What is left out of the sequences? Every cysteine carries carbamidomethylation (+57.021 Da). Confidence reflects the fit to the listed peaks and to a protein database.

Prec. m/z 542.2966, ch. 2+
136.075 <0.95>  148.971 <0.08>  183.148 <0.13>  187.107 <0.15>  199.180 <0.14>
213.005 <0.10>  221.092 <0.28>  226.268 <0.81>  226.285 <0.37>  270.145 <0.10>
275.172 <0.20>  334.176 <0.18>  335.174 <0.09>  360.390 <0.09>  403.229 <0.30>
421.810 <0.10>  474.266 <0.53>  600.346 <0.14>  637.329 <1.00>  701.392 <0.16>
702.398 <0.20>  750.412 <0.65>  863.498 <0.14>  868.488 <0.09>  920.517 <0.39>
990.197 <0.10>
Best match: YGIIYAGAQK (near certain, 99%)
Modified residues: none | Calculated mass: 1082.5760 Da | Backbone bonds with an ion: 7 of 9 | From protein: Phosphoserine aminotransferase (CHLRE_07g331550v5, A8IH03) | Position in protein: 229-238 | Taxon: Chlamydomonas reinhardtii | Neutral mass: 1082.579 Da | Residues whose order the peaks leave open: G7-A8, Q9-K10
Fragment matches: 275.172 = y2; 403.229 = y4; 474.266 = y5; 637.329 = y6; 750.412 = y7; 863.498 = y8; 920.517 = y9; 221.092 = b2; 334.176 = b3; 136.075 = immonium Y

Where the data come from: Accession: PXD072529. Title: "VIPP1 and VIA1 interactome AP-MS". Species in the dataset: Synechocystis sp. PCC 6803 and Chlamydomonas reinhardtii. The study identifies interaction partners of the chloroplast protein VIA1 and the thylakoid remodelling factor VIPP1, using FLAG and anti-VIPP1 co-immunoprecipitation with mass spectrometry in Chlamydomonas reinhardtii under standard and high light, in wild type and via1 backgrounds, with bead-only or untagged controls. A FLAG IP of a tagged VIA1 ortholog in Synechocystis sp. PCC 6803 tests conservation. Recorded for this sample: extract: co-immunoprecipitation eluate, in-gel trypsin digest. Protein digestion was performed with trypsin. The spectra were recorded with HCD fragmentation.